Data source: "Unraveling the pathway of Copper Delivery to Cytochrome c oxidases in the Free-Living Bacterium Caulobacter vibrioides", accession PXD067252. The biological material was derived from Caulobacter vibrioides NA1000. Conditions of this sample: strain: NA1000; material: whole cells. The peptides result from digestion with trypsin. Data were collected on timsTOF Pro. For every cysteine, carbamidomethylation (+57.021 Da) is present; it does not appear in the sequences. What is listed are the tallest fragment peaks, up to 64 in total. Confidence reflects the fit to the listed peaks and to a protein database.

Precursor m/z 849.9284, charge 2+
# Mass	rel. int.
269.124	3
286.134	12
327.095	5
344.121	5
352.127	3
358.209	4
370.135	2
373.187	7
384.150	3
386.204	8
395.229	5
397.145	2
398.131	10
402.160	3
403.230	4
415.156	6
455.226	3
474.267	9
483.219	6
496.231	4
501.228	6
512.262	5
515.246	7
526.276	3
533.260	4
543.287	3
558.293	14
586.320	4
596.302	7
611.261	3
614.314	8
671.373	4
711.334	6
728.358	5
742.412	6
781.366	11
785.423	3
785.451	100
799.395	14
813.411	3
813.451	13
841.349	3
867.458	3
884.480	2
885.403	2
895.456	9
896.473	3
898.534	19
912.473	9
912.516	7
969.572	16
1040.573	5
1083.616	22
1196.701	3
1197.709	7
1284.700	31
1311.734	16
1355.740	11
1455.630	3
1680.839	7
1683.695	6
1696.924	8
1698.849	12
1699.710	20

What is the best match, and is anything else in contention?
GNGDAPFQVAAIYTFK
Est. probability: 99%

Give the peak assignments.
mz,ion
327.095,b(4)-NH3
344.121,b(4)
373.187,internal-PFQ
395.229,y(3)
397.145,b(5)-H2O
398.131,b(5)-NH3
415.156,b(5)
558.293,y(4)
671.373,y(5)
742.412,y(6)
813.451,y(7)
912.516,y(8)
1040.573,y(9)
1284.700,y(11)
1355.740,y(12)
1698.849,parent
Probably co-isolated: GSAAVDLNAIPTIALDR [z=2] - b(5) 386.204, y(3) 403.230, y(4) 474.267, b(6) 501.228, b(7) 614.314, b(8) 728.358, y(7) 785.451, b(9) 799.395, y(8) 898.534, b(10) 912.473, y(9) 969.572, y(10) 1083.616, y(11) 1196.701, y(12) 1311.734